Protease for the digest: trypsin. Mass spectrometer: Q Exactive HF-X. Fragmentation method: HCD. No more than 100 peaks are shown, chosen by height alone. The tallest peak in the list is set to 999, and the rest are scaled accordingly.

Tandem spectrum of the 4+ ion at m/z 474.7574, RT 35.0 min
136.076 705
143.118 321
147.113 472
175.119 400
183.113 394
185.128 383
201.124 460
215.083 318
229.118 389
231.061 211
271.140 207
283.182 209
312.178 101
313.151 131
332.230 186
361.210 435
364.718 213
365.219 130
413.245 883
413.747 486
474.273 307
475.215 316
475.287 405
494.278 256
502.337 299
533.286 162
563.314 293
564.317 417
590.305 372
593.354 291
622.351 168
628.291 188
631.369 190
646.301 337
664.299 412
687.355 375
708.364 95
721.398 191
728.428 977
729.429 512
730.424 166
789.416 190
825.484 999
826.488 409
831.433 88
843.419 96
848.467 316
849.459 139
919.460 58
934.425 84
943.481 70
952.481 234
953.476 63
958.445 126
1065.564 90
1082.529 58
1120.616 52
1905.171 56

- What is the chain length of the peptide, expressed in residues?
  Number of residues: 18.

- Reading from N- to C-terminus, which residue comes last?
  K, lysine.

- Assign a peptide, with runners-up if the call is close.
  1) LDDSSKLPSQPPEGLKGK	99%

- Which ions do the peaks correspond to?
  y1 147.113, a2 201.124, b2 229.118, DD internal 231.061, PSQ internal 313.151, y3 332.230, y7^2 364.718, y7^2 isotope 365.219, y8^2 413.245, y8^2 isotope 413.747, y5 502.337, b6-H2O 628.291, y6 631.369, b6 646.301, y7 728.428, y7 isotope 729.429, y8 825.484, y8 isotope 826.488, b9 943.481

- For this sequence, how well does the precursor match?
  That is an error of +0.3 ppm, since the calculated m/z is 474.7573.

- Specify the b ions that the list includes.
  b2, b6 and b9.

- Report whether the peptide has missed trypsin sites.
  2 missed, following K6 and K16.